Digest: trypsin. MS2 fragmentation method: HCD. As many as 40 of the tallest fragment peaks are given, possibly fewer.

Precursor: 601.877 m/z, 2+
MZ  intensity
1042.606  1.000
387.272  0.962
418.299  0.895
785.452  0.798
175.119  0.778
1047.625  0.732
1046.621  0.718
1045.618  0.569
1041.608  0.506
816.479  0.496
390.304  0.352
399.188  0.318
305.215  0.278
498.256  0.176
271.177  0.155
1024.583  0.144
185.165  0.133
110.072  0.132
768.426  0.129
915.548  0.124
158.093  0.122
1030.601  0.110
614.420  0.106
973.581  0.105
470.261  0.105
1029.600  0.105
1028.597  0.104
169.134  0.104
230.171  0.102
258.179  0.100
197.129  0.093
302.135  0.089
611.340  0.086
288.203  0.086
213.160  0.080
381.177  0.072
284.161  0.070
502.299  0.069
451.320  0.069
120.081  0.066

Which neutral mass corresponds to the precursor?
1201.739 Da, found by subtracting 1.00728 from the m/z and multiplying the difference by 2.

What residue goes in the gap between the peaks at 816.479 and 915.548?
Measured gap 99.069 versus residue mass 99.068: a match to valine (V).

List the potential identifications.
  [TMTpro]-LPVSDVLR (prob. 99%)

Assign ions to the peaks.
158.09 y(1)-NH3; 169.13 internal-PV-CO; 175.12 y(1); 185.17 internal-VL-CO; 197.13 internal-PV; 213.16 internal-VL; 271.18 y(2)-NH3; 284.16 internal-PVS; 288.20 y(2); 302.14 internal-VSD; 305.22 tag ion; 387.27 y(3); 390.30 a(1); 399.19 internal-PVSD; 418.30 b(1); 498.26 internal-PVSDV; 502.30 y(4); 611.34 internal-PVSDVL; 614.42 b(3); 768.43 y(7)-NH3; 785.45 y(7); 816.48 b(5); 915.55 b(6)

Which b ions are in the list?
b1, b3, b5 and b6.